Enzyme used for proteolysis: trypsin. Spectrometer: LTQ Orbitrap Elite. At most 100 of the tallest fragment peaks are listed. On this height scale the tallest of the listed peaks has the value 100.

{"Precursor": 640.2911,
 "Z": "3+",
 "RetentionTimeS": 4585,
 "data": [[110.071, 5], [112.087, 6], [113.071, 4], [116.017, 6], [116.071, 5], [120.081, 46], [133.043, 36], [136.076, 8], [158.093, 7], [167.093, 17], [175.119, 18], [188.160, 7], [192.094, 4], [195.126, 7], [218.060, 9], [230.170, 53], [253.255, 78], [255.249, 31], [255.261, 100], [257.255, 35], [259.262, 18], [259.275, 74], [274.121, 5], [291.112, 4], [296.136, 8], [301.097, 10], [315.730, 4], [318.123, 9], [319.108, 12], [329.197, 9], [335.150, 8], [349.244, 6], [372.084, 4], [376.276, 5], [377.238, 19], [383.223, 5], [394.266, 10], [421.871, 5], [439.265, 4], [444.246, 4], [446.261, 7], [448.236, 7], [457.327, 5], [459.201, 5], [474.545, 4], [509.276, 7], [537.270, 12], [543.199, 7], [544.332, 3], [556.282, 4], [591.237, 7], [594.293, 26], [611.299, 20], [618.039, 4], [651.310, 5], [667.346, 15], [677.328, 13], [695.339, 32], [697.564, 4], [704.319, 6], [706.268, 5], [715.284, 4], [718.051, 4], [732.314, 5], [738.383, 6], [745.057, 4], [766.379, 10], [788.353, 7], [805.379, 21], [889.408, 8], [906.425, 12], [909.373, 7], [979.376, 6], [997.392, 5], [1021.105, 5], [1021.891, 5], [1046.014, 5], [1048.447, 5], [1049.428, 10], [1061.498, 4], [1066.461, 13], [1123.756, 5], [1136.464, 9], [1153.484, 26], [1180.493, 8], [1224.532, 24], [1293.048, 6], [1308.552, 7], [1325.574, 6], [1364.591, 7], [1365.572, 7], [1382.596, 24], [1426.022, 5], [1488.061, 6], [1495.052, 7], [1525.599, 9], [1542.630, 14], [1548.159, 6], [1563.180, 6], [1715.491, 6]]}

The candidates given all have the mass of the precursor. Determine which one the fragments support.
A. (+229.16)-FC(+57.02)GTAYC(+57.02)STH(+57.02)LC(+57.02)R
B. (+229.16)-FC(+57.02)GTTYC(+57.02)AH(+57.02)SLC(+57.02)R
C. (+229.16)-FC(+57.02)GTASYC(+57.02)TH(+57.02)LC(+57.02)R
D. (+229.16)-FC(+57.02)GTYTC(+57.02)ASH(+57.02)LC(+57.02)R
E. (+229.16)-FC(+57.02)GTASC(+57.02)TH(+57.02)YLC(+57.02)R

Option E. b and y ion matches: 13 for A, 11 for B, 14 for C, 11 for D and 18 for E.

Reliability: good, 90%
Annotation:
110.071 → imm(H)
112.087 → imm(R-NH3)
120.081 → imm(F)
133.043 → imm(C(cam))
136.076 → imm(Y)
158.093 → y1-NH3
175.119 → y1
230.170 → tag ion
301.097 → int. C(+57.02)GT-H2O
318.123 → y2-NH3
319.108 → int. C(+57.02)GT
335.150 → y2
349.244 → a1
377.238 → b1
448.236 → y3
459.201 → int. TH(+57.02)Y
509.276 → a2
537.270 → b2
543.199 → int. SC(+57.02)TH(+57.02)
594.293 → b3
611.299 → y4
667.346 → a4
677.328 → b4-H2O
695.339 → b4
738.383 → a5
766.379 → b5
788.353 → y5-NH3
805.379 → y5
889.408 → y6-NH3
906.425 → y6
1048.447 → y7-H2O
1049.428 → y7-NH3
1066.461 → y7
1136.464 → y8-NH3
1153.484 → y8
1224.532 → y9
1308.552 → b9
1325.574 → y10
1364.591 → y11-H2O
1365.572 → y11-NH3
1382.596 → y11
1525.599 → y12-NH3
1542.630 → y12